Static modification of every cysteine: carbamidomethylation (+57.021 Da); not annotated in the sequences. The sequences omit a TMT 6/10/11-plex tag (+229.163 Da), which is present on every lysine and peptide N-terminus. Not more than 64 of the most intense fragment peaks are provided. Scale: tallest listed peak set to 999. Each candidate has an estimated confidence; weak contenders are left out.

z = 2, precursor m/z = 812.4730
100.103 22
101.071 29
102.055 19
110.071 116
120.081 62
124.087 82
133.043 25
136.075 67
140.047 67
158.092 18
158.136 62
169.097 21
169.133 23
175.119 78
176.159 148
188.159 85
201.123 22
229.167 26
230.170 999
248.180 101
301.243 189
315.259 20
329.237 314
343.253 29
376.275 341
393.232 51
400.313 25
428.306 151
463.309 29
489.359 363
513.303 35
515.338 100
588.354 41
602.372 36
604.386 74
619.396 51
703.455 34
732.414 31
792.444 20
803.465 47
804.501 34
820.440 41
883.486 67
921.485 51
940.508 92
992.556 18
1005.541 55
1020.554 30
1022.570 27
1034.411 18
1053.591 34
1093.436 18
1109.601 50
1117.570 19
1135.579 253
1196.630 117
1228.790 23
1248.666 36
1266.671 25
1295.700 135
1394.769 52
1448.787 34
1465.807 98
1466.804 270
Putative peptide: VVSSW[Dioxidation]TVDLK 0.90
PTMs: dioxidation on W5; Formula: C68[13C]8H124N14[15N]2O22; Matched intensity: 63%; Bond coverage: 9 of 9; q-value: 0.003; Protein: Peroxisomal multifunctional enzyme type 2 (NEMVEDRAFT_v1g217427, A7STV7); Residues: 648-657; Measured neutral mass: 1622.931 Da; Stretches of unproven order: none
Identified fragments: 201.123 -> internal TV | 230.170 -> intact tag | 301.243 -> a1 | 329.237 -> b1 | 376.275 -> y1 | 400.313 -> a2 | 428.306 -> b2 | 489.359 -> y2 | 515.338 -> b3 | 602.372 -> b4 | 604.386 -> y3 | 703.455 -> y4 | 792.444 -> a5 | 803.465 -> parent-H2O++ | 804.501 -> y5 | 820.440 -> b5 | 921.485 -> b6 | 992.556 -> a7 | 1005.541 -> y6-NH3 | 1020.554 -> b7 | 1022.570 -> y6 | 1109.601 -> y7 | 1117.570 -> b8-H2O | 1135.579 -> b8 | 1196.630 -> y8 | 1248.666 -> b9 | 1295.700 -> y9

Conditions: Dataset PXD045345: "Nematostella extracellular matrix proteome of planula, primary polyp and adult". Sample: Nematostella vectensis. Conditions of this sample: material: decellularized mesoglea (extracellular matrix). Proteolysis: trypsin. The spectra were recorded on Q Exactive.